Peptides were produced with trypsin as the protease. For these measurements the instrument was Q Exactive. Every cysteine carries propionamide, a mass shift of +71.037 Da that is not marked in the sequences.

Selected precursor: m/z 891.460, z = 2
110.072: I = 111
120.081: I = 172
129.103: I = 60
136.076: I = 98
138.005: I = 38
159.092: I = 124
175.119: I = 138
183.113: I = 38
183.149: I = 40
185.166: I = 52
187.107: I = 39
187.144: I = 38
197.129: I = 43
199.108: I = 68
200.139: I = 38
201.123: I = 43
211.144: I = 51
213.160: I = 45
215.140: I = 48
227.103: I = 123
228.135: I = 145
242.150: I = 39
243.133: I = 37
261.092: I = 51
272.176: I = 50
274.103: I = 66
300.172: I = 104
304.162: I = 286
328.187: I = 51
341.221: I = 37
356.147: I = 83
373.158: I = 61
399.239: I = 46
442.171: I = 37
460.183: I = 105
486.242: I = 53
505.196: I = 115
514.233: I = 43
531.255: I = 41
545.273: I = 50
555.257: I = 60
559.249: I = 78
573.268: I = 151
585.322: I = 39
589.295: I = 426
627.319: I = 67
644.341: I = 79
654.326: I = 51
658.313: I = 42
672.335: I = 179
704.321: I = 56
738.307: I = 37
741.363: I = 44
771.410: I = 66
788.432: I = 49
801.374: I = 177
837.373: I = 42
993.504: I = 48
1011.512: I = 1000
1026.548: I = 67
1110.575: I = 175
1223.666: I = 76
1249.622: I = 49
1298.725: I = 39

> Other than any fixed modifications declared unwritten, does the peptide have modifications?
Yes: deamidation on N11.

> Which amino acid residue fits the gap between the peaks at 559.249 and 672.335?
Measured gap 113.086 versus residue mass 113.084: a match to leucine or isoleucine (L/I).

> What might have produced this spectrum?
VSGEWLVPLPN[+0.9840]GLDER
Confidence in the match: 99%

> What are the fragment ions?
immonium W: 159.092
y1: 175.119
int. PL-CO: 183.149
int. LV-CO: 185.166
b2: 187.107
int. VP: 197.129
int. PL: 211.144
int. LV: 213.160
int. WL-CO: 272.176
int. SGE: 274.103
int. WL: 300.172
y2: 304.162
int. WLV: 399.239
int. SGEW: 460.183
a5: 531.255
b5: 559.249
y5: 589.295
a6: 644.341
b6-H2O: 654.326
b6: 672.335
y6: 704.321
b7: 771.410
y7: 801.374
y9-H2O: 993.504
y9: 1011.512
y10: 1110.575
y11: 1223.666

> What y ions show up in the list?
y1, y2, y5, y6, y7, y9, y10 and y11.

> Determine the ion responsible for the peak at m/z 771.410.
Identity of m/z 771.410: b7 - the first 7 residues (VSGEWLV), charge 1+.